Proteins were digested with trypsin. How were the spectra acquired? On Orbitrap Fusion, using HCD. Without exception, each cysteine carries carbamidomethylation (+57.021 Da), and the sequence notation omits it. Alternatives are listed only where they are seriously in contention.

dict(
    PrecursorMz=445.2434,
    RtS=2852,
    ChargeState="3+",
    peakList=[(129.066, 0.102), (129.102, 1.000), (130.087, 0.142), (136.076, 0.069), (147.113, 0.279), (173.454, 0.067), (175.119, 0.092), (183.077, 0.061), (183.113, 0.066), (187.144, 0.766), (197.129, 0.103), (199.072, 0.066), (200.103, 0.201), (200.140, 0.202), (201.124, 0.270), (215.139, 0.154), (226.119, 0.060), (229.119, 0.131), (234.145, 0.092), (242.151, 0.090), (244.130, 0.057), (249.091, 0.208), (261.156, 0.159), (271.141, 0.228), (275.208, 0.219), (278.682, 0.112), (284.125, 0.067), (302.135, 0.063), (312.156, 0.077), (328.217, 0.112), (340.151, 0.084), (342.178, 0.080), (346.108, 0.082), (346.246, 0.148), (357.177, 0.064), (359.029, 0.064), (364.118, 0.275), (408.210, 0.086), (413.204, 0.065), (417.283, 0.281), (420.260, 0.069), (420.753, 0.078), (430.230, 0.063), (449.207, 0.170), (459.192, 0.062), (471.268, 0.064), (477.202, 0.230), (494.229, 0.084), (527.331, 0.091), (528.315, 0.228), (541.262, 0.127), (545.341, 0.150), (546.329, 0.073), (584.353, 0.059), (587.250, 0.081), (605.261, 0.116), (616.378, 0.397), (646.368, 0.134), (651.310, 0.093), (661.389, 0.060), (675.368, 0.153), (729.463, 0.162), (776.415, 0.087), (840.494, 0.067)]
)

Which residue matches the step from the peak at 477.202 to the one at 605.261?
Here the gap is 128.059, a match for glutamine (Q) with its residue mass of 128.059.

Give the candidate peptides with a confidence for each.
M[Oxidation]TDIQIAQAAKK
Match probability: 0.99

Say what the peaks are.
129.102 [y1-H2O], 130.087 [y1-NH3], 147.113 [y1], 249.091 [b2], 271.141 [internal AQA], 275.208 [y2], 342.178 [internal AQAA], 346.108 [b3-H2O], 346.246 [y3], 357.177 [internal DIQ], 364.118 [b3], 413.204 [b4-CH4SO], 417.283 [y4], 420.753 [y8-NH3++], 449.207 [a4], 459.192 [b4-H2O], 477.202 [b4], 528.315 [y5-NH3], 541.262 [b5-CH4SO], 545.341 [y5], 587.250 [b5-H2O], 605.261 [b5], 616.378 [y6], 729.463 [y7], 840.494 [y8-NH3]

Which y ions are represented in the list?
y1, y2, y3, y4, y5, y6 and y7.

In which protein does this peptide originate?
Formate--tetrahydrofolate ligase (fhs, Q8RHF4), residues 1 to 12.